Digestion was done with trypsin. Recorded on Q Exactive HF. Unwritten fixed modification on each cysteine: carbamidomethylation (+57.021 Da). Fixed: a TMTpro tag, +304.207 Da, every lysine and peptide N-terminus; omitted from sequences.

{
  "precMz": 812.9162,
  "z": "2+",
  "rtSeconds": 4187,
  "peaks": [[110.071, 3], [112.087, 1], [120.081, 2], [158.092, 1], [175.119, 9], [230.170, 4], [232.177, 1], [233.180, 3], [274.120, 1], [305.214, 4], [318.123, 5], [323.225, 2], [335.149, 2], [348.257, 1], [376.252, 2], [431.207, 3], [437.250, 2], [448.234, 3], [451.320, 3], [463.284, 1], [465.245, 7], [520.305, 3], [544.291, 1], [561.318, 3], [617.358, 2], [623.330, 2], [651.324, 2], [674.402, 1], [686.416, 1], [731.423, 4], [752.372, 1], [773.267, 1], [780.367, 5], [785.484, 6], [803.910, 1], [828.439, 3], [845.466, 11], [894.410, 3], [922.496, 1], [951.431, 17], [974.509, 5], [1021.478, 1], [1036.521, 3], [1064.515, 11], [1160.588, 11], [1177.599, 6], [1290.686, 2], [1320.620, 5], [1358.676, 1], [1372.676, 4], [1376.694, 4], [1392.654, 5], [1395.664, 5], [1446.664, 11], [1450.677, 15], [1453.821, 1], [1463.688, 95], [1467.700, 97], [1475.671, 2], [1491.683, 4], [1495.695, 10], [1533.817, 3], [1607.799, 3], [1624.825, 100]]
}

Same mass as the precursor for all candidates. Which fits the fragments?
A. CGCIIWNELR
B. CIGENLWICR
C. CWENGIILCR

Answer C: CWENGIILCR. The b and y ion matches total 3 for A, 7 for B and 17 for C.

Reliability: 99%
Peak labels: 112.087 -> imm R-NH3; 158.092 -> y(1)-NH3; 175.119 -> y(1); 305.214 -> whole tag; 318.123 -> y(2)-NH3; 335.149 -> y(2); 431.207 -> y(3)-NH3; 437.250 -> a(1); 448.234 -> y(3); 465.245 -> b(1); 544.291 -> y(4)-NH3; 561.318 -> y(4); 623.330 -> a(2); 651.324 -> b(2); 674.402 -> y(5); 731.423 -> y(6); 752.372 -> a(3); 780.367 -> b(3); 803.910 -> p-H2O++; 828.439 -> y(7)-NH3; 845.466 -> y(7); 894.410 -> b(4); 951.431 -> b(5); 974.509 -> y(8); 1036.521 -> a(6); 1064.515 -> b(6); 1160.588 -> y(9); 1177.599 -> b(7); 1290.686 -> b(8); 1624.825 -> p